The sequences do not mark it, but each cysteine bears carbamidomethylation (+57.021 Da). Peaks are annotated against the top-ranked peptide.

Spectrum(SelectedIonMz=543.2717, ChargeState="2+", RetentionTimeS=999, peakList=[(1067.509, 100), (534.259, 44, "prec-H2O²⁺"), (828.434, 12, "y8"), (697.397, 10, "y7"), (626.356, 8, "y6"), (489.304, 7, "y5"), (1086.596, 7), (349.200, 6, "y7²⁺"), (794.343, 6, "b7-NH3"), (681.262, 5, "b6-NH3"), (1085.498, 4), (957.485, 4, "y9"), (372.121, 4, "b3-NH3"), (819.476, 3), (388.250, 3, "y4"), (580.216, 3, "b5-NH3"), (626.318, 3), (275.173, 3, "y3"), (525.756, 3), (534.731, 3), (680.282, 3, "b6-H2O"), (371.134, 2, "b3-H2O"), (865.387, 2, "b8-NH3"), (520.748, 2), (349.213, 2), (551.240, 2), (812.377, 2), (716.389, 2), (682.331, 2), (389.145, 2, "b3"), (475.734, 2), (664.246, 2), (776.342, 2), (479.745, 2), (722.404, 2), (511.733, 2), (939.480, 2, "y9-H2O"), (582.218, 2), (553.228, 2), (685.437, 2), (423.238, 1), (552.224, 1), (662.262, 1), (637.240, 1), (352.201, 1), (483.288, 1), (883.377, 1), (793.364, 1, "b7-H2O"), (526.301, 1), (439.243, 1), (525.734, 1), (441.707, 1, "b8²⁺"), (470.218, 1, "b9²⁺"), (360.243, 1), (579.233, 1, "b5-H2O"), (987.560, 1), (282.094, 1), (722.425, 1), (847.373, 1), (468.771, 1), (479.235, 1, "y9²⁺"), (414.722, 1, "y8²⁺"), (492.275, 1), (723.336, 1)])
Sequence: QEMAHTLAGK
Match confidence: 99%
Close rivals: none
PTMs: none | Monoisotopic mass: 1084.5335 Da | Bonds covered: 9 of 9 | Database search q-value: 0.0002 | Source protein: Chaperone protein DnaK (dnaK, B2UKV6) | Precursor neutral mass: 1084.529 Da | Cleavage: one end was not made by the enzyme

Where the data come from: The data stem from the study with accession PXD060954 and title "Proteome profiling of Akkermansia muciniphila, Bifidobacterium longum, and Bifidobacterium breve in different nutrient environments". The sample derives from Akkermansia muciniphila ATCC BAA-835. Sample details: strain: ATCC BAA-835; treatment: monoculture; medium: BHI base medium; material: cell pellet; time: 24 h. The peptides come from proteins digested with trypsin. Which instrument? timsTOF Pro.